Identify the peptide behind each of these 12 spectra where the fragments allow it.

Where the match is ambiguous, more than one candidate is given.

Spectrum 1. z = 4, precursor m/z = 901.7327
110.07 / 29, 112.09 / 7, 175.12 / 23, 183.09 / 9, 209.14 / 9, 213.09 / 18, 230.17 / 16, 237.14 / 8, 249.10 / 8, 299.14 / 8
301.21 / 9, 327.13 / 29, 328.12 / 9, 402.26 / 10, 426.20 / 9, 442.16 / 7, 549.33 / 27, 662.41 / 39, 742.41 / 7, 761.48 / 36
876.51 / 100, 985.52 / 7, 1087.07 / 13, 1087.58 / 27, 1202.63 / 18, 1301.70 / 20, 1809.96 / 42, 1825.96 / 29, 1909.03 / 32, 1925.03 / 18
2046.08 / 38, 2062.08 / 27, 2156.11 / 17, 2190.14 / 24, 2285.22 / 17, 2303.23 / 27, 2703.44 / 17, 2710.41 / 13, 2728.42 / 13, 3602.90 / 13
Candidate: [TMT6plex]-ATFIVDPDNVIQH[Oxidation]VSVNNLNVGRNPEEVLR
Chance of being right: 30%
Close rivals: -
Assignments:
110.07 / 29 imm H, 112.09 / 7 imm R-NH3, 175.12 / 23 y1, 183.09 / 9 ?, 209.14 / 9 ?, 213.09 / 18 internal DP, 230.17 / 16 whole tag, 237.14 / 8 ?, 249.10 / 8 ?, 299.14 / 8 ?
301.21 / 9 b1, 327.13 / 29 internal PDN, 328.12 / 9 internal DPD, 402.26 / 10 b2, 426.20 / 9 internal PDNV, 442.16 / 7 internal DPDN, 549.33 / 27 b3, 662.41 / 39 b4, 742.41 / 7 y6, 761.48 / 36 b5
876.51 / 100 b6, 985.52 / 7 ?, 1087.07 / 13 y19-NH3^2, 1087.58 / 27 y19-NH3^2+i, 1202.63 / 18 b9, 1301.70 / 20 b10, 1809.96 / 42 y16, 1825.96 / 29 ?, 1909.03 / 32 y17, 1925.03 / 18 ?
2046.08 / 38 ?, 2062.08 / 27 y18, 2156.11 / 17 ?, 2190.14 / 24 y19, 2285.22 / 17 y20-H2O, 2303.23 / 27 y20, 2703.44 / 17 ?, 2710.41 / 13 y24-H2O, 2728.42 / 13 y24, 3602.90 / 13 ?

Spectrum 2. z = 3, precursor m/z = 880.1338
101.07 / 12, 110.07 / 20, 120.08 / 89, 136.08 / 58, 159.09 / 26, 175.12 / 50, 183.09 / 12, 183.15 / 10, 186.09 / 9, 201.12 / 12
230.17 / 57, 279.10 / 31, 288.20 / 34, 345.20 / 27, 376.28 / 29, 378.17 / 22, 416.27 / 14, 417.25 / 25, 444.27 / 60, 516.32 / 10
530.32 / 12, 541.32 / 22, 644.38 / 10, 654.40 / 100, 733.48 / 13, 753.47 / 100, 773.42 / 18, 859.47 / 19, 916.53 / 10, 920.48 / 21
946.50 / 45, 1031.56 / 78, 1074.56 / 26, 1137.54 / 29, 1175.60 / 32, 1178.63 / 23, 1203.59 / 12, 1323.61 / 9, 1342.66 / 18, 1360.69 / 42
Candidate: [TMT6plex]-DVPIVYDFVGQTQSSQQVEIR selected as M+1
Chance of being right: 99%
Close rivals: -
Elemental formula: C114[13C]4H186N29[15N]O38
Assignments:
101.07 / 12 imm Q, 110.07 / 20 ?, 120.08 / 89 imm F, 136.08 / 58 imm Y, 159.09 / 26 ?, 175.12 / 50 y1, 183.09 / 12 ?, 183.15 / 10 ?, 186.09 / 9 internal GQ, 201.12 / 12 ?
230.17 / 57 whole tag, 279.10 / 31 internal YD, 288.20 / 34 y2, 345.20 / 27 b1, 376.28 / 29 ?, 378.17 / 22 internal VYD, 416.27 / 14 a2, 417.25 / 25 y3, 444.27 / 60 b2, 516.32 / 10 y4
530.32 / 12 ?, 541.32 / 22 b3, 644.38 / 10 y5, 654.40 / 100 b4, 733.48 / 13 ?, 753.47 / 100 b5, 773.42 / 18 ?, 859.47 / 19 y7, 916.53 / 10 b6, 920.48 / 21 ?
946.50 / 45 y8, 1031.56 / 78 b7, 1074.56 / 26 y9, 1137.54 / 29 ?, 1175.60 / 32 y10, 1178.63 / 23 b8, 1203.59 / 12 ?, 1323.61 / 9 ?, 1342.66 / 18 ?, 1360.69 / 42 y12

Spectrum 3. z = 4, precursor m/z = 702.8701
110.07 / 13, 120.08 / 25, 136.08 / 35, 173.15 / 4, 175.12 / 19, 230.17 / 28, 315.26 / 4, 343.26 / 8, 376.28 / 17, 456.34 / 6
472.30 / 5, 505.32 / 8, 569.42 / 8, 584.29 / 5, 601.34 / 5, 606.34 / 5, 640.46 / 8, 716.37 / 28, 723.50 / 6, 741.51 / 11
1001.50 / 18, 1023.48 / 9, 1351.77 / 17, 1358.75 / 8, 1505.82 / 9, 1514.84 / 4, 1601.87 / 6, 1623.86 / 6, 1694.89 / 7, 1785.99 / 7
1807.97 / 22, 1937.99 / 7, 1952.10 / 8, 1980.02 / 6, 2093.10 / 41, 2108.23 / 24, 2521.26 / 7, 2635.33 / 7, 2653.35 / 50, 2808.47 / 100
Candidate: [TMT6plex]-IEEDLGDIASYPGK[TMT6plex]GAFYNLR with a sodium ion in place of a proton (+21.982 Da); the site is not settled
Chance of being right: 90%
Close rivals: -
Assignments:
110.07 / 13 ?, 120.08 / 25 imm F, 136.08 / 35 imm Y, 173.15 / 4 ?, 175.12 / 19 y1, 230.17 / 28 whole tag, 315.26 / 4 a1, 343.26 / 8 b1, 376.28 / 17 ?, 456.34 / 6 ?
472.30 / 5 b2, 505.32 / 8 ?, 569.42 / 8 ?, 584.29 / 5 ?, 601.34 / 5 b3, 606.34 / 5 ?, 640.46 / 8 ?, 716.37 / 28 b4, 723.50 / 6 ?, 741.51 / 11 ?
1001.50 / 18 ?, 1023.48 / 9 b7, 1351.77 / 17 y10, 1358.75 / 8 ?, 1505.82 / 9 ?, 1514.84 / 4 y11, 1601.87 / 6 y12, 1623.86 / 6 ?, 1694.89 / 7 ?, 1785.99 / 7 y14
1807.97 / 22 ?, 1937.99 / 7 ?, 1952.10 / 8 ?, 1980.02 / 6 y16, 2093.10 / 41 y17, 2108.23 / 24 ?, 2521.26 / 7 b19, 2635.33 / 7 ?, 2653.35 / 50 ?, 2808.47 / 100 precursor

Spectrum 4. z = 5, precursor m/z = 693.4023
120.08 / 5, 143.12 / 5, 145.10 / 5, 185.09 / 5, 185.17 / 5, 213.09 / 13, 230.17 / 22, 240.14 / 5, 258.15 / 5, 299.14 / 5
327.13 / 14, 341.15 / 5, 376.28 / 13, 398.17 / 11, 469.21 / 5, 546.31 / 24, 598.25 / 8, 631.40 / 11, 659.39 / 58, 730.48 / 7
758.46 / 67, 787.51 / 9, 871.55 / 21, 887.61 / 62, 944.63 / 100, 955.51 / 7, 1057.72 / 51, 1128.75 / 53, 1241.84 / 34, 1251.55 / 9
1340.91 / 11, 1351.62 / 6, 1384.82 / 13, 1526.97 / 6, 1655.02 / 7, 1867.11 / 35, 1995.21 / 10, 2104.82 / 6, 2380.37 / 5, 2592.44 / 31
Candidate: TASGIVIPDNAAEK[TMT6plex]PDQGEVLAIGPGK[TMT6plex]K[TMT6plex]
Chance of being right: 90%
Close rivals: -
Elemental formula: C145[13C]12H263N36[15N]3O47
Assignments:
120.08 / 5 ?, 143.12 / 5 ?, 145.10 / 5 a2, 185.09 / 5 internal PD-CO, 185.17 / 5 ?, 213.09 / 13 internal PD, 230.17 / 22 whole tag, 240.14 / 5 internal SGI-H2O, 258.15 / 5 internal SGI, 299.14 / 5 b4-H2O
327.13 / 14 internal PDN, 341.15 / 5 internal PDQ, 376.28 / 13 y1, 398.17 / 11 internal PDNA, 469.21 / 5 internal PDNAA, 546.31 / 24 ?, 598.25 / 8 internal PDNAAE, 631.40 / 11 ?, 659.39 / 58 ?, 730.48 / 7 ?
758.46 / 67 ?, 787.51 / 9 ?, 871.55 / 21 ?, 887.61 / 62 y4, 944.63 / 100 y5, 955.51 / 7 ?, 1057.72 / 51 y6, 1128.75 / 53 y7, 1241.84 / 34 y8, 1251.55 / 9 ?
1340.91 / 11 y9, 1351.62 / 6 ?, 1384.82 / 13 ?, 1526.97 / 6 y11, 1655.02 / 7 y12, 1867.11 / 35 y14, 1995.21 / 10 ?, 2104.82 / 6 ?, 2380.37 / 5 ?, 2592.44 / 31 ?

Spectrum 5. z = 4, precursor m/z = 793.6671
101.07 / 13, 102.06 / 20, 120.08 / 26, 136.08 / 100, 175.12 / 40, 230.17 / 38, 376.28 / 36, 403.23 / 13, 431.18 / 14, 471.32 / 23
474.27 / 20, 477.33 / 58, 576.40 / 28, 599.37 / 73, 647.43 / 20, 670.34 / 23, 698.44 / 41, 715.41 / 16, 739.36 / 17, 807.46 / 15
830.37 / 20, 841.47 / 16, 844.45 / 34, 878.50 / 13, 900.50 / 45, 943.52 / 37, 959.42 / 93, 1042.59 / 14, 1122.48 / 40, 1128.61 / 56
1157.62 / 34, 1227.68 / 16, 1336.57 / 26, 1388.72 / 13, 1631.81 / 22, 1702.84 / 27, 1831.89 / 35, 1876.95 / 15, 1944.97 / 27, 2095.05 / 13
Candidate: [TMT6plex]-AGLQVSDLDVIEANEAFAAQAC[Carbamidomethyl]AVTK[TMT6plex] plus a sodium ion in place of a proton (+21.982 Da), site not determined
Chance of being right: 90%
Close rivals: -
Assignments:
101.07 / 13 imm Q, 102.06 / 20 imm E, 120.08 / 26 imm F, 136.08 / 100 ?, 175.12 / 40 ?, 230.17 / 38 whole tag, 376.28 / 36 y1, 403.23 / 13 ?, 431.18 / 14 internal SDLD, 471.32 / 23 b3
474.27 / 20 ?, 477.33 / 58 y2, 576.40 / 28 y3, 599.37 / 73 b4, 647.43 / 20 y4, 670.34 / 23 ?, 698.44 / 41 b5, 715.41 / 16 ?, 739.36 / 17 ?, 807.46 / 15 y5
830.37 / 20 ?, 841.47 / 16 ?, 844.45 / 34 ?, 878.50 / 13 y6, 900.50 / 45 b7, 943.52 / 37 ?, 959.42 / 93 ?, 1042.59 / 14 ?, 1122.48 / 40 ?, 1128.61 / 56 b9
1157.62 / 34 ?, 1227.68 / 16 b10, 1336.57 / 26 ?, 1388.72 / 13 ?, 1631.81 / 22 y13, 1702.84 / 27 y14, 1831.89 / 35 y15, 1876.95 / 15 b16, 1944.97 / 27 y16, 2095.05 / 13 b18

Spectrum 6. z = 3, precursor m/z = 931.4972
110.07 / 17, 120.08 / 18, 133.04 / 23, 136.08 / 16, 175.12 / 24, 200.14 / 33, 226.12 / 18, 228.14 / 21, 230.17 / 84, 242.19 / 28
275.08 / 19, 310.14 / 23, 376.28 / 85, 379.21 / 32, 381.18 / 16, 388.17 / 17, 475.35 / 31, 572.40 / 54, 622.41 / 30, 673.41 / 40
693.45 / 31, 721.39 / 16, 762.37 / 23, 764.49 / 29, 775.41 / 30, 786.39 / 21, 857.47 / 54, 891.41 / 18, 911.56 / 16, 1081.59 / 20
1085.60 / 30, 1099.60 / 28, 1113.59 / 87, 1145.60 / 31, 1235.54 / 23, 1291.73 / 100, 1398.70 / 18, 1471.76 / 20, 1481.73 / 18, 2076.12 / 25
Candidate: [TMT6plex]-RLENDGAQPMGTPPDAFAAFVK[TMT6plex] selected as M+2
Chance of being right: 90%
Close rivals: -
Elemental formula: C119[13C]8H198N30[15N]2O36S
Assignments:
110.07 / 17 ?, 120.08 / 18 imm F, 133.04 / 23 ?, 136.08 / 16 ?, 175.12 / 24 ?, 200.14 / 33 ?, 226.12 / 18 internal QP, 228.14 / 21 ?, 230.17 / 84 whole tag, 242.19 / 28 ?
275.08 / 19 ?, 310.14 / 23 internal PPD, 376.28 / 85 y1, 379.21 / 32 ?, 381.18 / 16 internal PPDA, 388.17 / 17 ?, 475.35 / 31 y2, 572.40 / 54 ?, 622.41 / 30 y3, 673.41 / 40 ?
693.45 / 31 y4, 721.39 / 16 ?, 762.37 / 23 ?, 764.49 / 29 y5, 775.41 / 30 ?, 786.39 / 21 ?, 857.47 / 54 b5, 891.41 / 18 ?, 911.56 / 16 y6, 1081.59 / 20 ?
1085.60 / 30 a8, 1099.60 / 28 ?, 1113.59 / 87 b8, 1145.60 / 31 ?, 1235.54 / 23 ?, 1291.73 / 100 y10, 1398.70 / 18 b11, 1471.76 / 20 ?, 1481.73 / 18 b12-H2O, 2076.12 / 25 ?

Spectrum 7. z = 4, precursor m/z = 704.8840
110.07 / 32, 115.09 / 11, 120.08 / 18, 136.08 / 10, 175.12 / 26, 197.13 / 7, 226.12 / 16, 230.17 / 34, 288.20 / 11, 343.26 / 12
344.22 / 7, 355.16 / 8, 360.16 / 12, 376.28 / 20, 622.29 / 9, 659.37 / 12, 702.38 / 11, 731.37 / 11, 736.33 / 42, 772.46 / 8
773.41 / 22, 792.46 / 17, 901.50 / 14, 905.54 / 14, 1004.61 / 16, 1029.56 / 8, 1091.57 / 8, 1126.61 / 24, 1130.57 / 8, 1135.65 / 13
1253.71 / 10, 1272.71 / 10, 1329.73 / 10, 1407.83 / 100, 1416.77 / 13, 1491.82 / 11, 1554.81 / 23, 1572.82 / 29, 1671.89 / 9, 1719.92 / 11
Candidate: [TMT6plex]-IPNTHLVMHGSSSVPQELLEEIR selected as M+1
Chance of being right: 99%
Close rivals: -
Elemental formula: C120[13C]4H204N33[15N]O38S
Assignments:
110.07 / 32 imm H, 115.09 / 11 ?, 120.08 / 18 ?, 136.08 / 10 ?, 175.12 / 26 y1, 197.13 / 7 internal VP, 226.12 / 16 internal PQ, 230.17 / 34 whole tag, 288.20 / 11 y2, 343.26 / 12 b1
344.22 / 7 ?, 355.16 / 8 internal PQE, 360.16 / 12 ?, 376.28 / 20 ?, 622.29 / 9 ?, 659.37 / 12 y5, 702.38 / 11 ?, 731.37 / 11 ?, 736.33 / 42 ?, 772.46 / 8 y6
773.41 / 22 ?, 792.46 / 17 b5, 901.50 / 14 y7, 905.54 / 14 b6, 1004.61 / 16 b7, 1029.56 / 8 y8, 1091.57 / 8 ?, 1126.61 / 24 y9, 1130.57 / 8 ?, 1135.65 / 13 b8
1253.71 / 10 ?, 1272.71 / 10 b9, 1329.73 / 10 b10, 1407.83 / 100 ?, 1416.77 / 13 b11, 1491.82 / 11 ?, 1554.81 / 23 ?, 1572.82 / 29 b13-H2O, 1671.89 / 9 b14-H2O, 1719.92 / 11 ?

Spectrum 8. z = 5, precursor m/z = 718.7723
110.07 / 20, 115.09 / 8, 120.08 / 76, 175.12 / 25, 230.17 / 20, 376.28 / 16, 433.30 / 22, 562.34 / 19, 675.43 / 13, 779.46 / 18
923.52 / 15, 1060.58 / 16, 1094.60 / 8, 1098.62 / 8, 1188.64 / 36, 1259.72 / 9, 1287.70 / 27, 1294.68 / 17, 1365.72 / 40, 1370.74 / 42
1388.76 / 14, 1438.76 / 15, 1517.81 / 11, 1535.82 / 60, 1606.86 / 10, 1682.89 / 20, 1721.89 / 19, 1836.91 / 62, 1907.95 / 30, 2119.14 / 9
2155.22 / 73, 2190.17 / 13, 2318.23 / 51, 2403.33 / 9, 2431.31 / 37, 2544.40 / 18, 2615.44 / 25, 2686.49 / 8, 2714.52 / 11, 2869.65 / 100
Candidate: DK[TMT6plex]LEAHHQVTFADDAFVAAAELSDRYITAR
Chance of being right: 99%
Close rivals: -
Elemental formula: C156[13C]4H246N43[15N]O50
Assignments:
110.07 / 20 imm H, 115.09 / 8 ?, 120.08 / 76 imm F, 175.12 / 25 y1, 230.17 / 20 whole tag, 376.28 / 16 ?, 433.30 / 22 ?, 562.34 / 19 ?, 675.43 / 13 ?, 779.46 / 18 y6
923.52 / 15 b6, 1060.58 / 16 b7, 1094.60 / 8 y9, 1098.62 / 8 ?, 1188.64 / 36 b8, 1259.72 / 9 a9, 1287.70 / 27 b9, 1294.68 / 17 y11, 1365.72 / 40 y12, 1370.74 / 42 b10-H2O
1388.76 / 14 b10, 1438.76 / 15 ?, 1517.81 / 11 b11-H2O, 1535.82 / 60 b11, 1606.86 / 10 b12, 1682.89 / 20 y15, 1721.89 / 19 b13, 1836.91 / 62 b14, 1907.95 / 30 b15, 2119.14 / 9 ?
2155.22 / 73 ?, 2190.17 / 13 ?, 2318.23 / 51 ?, 2403.33 / 9 ?, 2431.31 / 37 ?, 2544.40 / 18 ?, 2615.44 / 25 ?, 2686.49 / 8 ?, 2714.52 / 11 ?, 2869.65 / 100 ?

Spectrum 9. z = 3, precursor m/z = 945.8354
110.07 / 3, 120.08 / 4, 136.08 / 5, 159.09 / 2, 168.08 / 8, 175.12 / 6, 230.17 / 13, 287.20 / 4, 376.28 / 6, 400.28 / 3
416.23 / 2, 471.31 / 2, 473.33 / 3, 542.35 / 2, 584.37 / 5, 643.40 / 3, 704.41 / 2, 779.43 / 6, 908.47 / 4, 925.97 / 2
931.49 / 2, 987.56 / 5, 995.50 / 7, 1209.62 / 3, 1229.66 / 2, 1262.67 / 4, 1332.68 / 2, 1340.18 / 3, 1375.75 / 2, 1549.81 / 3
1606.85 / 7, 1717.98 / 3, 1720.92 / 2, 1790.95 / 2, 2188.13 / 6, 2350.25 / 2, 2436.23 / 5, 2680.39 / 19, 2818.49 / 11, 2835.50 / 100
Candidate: unknown

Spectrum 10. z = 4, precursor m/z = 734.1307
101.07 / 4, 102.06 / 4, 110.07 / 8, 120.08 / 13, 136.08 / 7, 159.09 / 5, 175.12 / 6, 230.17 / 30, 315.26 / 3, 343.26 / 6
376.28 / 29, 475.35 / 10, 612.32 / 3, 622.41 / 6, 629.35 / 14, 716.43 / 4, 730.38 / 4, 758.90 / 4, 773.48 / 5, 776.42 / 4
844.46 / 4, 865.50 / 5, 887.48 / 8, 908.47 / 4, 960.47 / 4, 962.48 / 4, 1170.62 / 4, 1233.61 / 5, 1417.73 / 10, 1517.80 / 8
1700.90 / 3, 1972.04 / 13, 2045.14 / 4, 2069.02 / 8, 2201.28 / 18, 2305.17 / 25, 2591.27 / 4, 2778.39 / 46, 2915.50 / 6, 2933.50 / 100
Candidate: [TMT6plex]-LNGDFADRDAIVLGGSTDNEFVK[TMT6plex] + a sodium ion in place of a proton (+21.982 Da) (site open)
Chance of being right: 90%
Close rivals: -
Assignments:
101.07 / 4 ?, 102.06 / 4 imm E, 110.07 / 8 ?, 120.08 / 13 imm F, 136.08 / 7 ?, 159.09 / 5 ?, 175.12 / 6 ?, 230.17 / 30 whole tag, 315.26 / 3 a1, 343.26 / 6 b1
376.28 / 29 y1, 475.35 / 10 y2, 612.32 / 3 b4-NH3, 622.41 / 6 y3, 629.35 / 14 b4, 716.43 / 4 ?, 730.38 / 4 ?, 758.90 / 4 b12^2, 773.48 / 5 ?, 776.42 / 4 b5
844.46 / 4 ?, 865.50 / 5 y5, 887.48 / 8 ?, 908.47 / 4 y15^2, 960.47 / 4 ?, 962.48 / 4 b7, 1170.62 / 4 ?, 1233.61 / 5 b9, 1417.73 / 10 b11, 1517.80 / 8 ?
1700.90 / 3 y14, 1972.04 / 13 y16, 2045.14 / 4 ?, 2069.02 / 8 b18, 2201.28 / 18 ?, 2305.17 / 25 y19, 2591.27 / 4 y22, 2778.39 / 46 ?, 2915.50 / 6 ?, 2933.50 / 100 precursor

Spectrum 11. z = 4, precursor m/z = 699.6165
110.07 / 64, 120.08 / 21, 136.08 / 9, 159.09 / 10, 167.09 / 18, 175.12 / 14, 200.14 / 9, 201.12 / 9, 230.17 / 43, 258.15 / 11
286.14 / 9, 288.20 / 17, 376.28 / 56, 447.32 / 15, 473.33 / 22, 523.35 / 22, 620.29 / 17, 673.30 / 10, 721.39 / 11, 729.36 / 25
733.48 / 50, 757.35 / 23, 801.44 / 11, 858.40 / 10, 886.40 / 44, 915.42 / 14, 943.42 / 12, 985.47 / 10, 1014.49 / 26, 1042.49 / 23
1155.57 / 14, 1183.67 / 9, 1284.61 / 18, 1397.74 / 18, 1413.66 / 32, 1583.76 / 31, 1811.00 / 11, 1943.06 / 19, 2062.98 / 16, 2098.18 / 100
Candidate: [TMT6plex]-ETC[Carbamidomethyl]H[Carbamidomethyl]EVLEELGLHNDPLFK[TMT6plex]
Chance of being right: 35%
Close rivals: [TMT6plex]-ETC[Carbamidomethyl]HE[Carbamidomethyl]VLEELGLHNDPLFK[TMT6plex] [25%]; [TMT6plex]-ETC[Carbamidomethyl]HEVLE[Carbamidomethyl]ELGLHNDPLFK[TMT6plex] [5%]
The site of the modification is ambiguous.
Assignments for the leading candidate:
110.07 / 64 imm H, 120.08 / 21 imm F, 136.08 / 9 ?, 159.09 / 10 ?, 167.09 / 18 ?, 175.12 / 14 ?, 200.14 / 9 ?, 201.12 / 9 ?, 230.17 / 43 whole tag, 258.15 / 11 ?
286.14 / 9 ?, 288.20 / 17 ?, 376.28 / 56 y1, 447.32 / 15 ?, 473.33 / 22 ?, 523.35 / 22 y2, 620.29 / 17 b3, 673.30 / 10 ?, 721.39 / 11 ?, 729.36 / 25 ?
733.48 / 50 y4, 757.35 / 23 ?, 801.44 / 11 ?, 858.40 / 10 ?, 886.40 / 44 ?, 915.42 / 14 a5, 943.42 / 12 b5, 985.47 / 10 ?, 1014.49 / 26 a6, 1042.49 / 23 b6
1155.57 / 14 b7, 1183.67 / 9 ?, 1284.61 / 18 b8, 1397.74 / 18 ?, 1413.66 / 32 b9, 1583.76 / 31 b11, 1811.00 / 11 ?, 1943.06 / 19 ?, 2062.98 / 16 b15, 2098.18 / 100 ?

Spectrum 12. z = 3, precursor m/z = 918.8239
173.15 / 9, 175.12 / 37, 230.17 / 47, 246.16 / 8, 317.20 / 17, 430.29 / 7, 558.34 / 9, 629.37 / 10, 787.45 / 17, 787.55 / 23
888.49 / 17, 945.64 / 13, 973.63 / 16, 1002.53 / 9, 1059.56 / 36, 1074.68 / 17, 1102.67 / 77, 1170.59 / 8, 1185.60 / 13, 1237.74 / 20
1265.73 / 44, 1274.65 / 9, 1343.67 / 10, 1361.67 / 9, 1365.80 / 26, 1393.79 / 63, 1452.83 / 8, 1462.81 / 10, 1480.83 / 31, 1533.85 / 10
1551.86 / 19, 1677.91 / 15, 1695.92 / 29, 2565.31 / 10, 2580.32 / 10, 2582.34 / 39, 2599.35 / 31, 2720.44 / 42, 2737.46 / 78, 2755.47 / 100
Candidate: unidentified

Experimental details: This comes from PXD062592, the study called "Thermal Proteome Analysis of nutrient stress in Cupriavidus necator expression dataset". The sample is from Cupriavidus necator H16. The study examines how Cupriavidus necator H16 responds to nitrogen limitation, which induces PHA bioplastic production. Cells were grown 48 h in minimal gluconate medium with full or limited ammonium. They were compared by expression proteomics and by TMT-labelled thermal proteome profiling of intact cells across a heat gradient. Proteins were proteolysed with trypsin. Data acquired on Q Exactive. Fragments with a clear isotope pattern were recalculated as singly charged ions.